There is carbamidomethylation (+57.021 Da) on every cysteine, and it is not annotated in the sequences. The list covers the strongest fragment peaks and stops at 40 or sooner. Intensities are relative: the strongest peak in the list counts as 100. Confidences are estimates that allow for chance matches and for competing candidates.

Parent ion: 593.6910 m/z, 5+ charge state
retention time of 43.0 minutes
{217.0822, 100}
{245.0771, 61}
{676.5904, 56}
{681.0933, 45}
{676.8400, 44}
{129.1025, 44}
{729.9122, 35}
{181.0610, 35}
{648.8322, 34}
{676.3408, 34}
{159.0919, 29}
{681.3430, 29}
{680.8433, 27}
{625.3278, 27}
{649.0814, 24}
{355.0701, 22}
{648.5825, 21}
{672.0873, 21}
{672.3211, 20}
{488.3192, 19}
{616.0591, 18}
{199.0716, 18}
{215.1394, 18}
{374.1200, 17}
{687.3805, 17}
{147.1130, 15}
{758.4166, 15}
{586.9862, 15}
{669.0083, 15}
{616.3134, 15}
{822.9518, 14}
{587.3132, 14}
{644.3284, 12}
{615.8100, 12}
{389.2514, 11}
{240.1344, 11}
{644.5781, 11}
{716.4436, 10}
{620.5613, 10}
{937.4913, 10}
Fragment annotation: 129.1025: y1-H2O, 147.1130: y1, 159.0919: immonium W, 217.0822: a2, 245.0771: b2, 374.1200: b3, 389.2514: y3, 488.3192: y4, 586.9862: y14+++, 625.3278: y15+++, 669.0083: y16+++, 729.9122: y12++, 822.9518: y13++, 937.4913: y15++
Best hit: DEELEKDTMDNWDEKKLEEVVNKK 90%
Mods: none
Molecular formula: C126H202N32O48S
Precursor error: +3.9 ppm
Order taken from the database: D1-E2, L4-T8, D13-V20, N22-K23

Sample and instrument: The biological source of the sample is Homo sapiens. Proteolysis: trypsin. The method of fragmentation was HCD.